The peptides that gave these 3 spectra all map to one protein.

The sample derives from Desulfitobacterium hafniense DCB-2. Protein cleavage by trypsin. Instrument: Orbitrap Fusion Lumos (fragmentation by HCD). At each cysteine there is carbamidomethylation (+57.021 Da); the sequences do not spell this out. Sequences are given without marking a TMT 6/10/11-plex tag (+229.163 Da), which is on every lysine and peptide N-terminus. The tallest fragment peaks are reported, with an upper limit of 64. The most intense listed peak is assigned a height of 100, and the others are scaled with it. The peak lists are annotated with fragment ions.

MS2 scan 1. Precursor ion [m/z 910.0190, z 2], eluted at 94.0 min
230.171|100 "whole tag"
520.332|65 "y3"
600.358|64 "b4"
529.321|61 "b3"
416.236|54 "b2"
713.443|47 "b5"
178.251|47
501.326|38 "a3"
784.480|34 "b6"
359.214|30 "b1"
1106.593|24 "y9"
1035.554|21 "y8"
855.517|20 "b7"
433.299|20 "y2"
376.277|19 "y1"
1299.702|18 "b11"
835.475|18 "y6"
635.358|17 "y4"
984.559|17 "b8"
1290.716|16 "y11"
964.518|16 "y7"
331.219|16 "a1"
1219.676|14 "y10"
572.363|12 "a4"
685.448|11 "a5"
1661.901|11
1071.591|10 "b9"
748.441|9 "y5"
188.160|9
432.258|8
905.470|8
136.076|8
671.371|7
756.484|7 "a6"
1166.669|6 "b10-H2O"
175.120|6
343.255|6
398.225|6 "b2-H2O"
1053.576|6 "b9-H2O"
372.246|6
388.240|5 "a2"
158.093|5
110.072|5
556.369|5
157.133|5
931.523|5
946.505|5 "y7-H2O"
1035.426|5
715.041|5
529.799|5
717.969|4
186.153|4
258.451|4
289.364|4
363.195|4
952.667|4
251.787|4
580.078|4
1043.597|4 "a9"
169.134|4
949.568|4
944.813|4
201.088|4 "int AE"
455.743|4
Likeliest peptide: EGIALAAESLDSGK (firm, 99%)

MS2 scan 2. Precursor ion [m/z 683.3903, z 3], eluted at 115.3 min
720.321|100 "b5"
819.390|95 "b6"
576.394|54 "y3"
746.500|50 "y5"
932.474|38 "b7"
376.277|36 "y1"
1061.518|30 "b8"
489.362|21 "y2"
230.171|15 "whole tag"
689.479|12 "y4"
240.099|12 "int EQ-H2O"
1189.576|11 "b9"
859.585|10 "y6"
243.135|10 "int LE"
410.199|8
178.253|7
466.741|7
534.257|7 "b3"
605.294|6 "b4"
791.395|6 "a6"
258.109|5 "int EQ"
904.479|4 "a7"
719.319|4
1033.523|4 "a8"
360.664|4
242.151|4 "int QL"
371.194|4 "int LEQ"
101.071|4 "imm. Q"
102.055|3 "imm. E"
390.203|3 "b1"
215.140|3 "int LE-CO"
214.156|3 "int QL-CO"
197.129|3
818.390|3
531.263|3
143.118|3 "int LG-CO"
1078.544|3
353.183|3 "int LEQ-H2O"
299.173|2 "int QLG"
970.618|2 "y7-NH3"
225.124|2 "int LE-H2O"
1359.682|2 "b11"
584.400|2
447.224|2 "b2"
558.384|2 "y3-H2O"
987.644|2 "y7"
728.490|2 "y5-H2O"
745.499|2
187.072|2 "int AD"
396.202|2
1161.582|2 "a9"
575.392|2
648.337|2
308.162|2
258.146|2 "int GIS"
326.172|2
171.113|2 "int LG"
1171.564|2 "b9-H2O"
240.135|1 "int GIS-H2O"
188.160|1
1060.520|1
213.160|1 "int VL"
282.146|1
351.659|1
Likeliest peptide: CGSADVLEQLGISLK (firm, 99%)

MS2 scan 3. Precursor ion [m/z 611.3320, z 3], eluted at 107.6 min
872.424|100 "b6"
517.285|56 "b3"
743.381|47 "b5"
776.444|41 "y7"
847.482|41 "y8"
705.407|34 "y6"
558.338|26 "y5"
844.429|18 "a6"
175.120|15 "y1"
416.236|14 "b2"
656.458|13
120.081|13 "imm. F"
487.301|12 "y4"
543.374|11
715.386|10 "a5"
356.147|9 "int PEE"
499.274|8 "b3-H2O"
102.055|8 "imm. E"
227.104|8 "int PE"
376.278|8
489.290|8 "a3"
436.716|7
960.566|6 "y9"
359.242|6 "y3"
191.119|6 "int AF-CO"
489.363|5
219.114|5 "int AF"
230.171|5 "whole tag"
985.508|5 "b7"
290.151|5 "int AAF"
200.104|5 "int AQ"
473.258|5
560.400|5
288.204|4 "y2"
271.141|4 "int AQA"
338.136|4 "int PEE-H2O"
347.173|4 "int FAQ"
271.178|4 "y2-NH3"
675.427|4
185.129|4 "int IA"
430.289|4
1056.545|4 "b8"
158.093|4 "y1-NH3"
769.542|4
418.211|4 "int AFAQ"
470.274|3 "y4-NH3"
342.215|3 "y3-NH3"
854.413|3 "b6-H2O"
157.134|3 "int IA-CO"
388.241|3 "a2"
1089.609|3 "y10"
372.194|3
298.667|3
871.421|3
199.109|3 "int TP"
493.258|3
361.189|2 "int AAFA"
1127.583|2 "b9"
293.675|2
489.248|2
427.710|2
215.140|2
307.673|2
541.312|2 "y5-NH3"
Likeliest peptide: GETPEEIAAFAQALR (firm, 99%)
Probably co-isolated: SLLLLSDNADALK/3 at m/z 611.04, with 376.28: y1 | 430.29: b2 | 489.36: y2 | 543.37: b3 | 560.40: y3 | 656.46: b4 | 675.43: y4 | 769.54: b5

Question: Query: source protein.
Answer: Anthranilate phosphoribosyltransferase (trpD, B8FVH5).

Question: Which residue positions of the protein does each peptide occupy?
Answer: GETPEEIAAFAQALR (51-65), CGSADVLEQLGISLK (120-134), EGIALAAESLDSGK (311-324).

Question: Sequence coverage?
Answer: 44 of 336 amino acid residues (13%).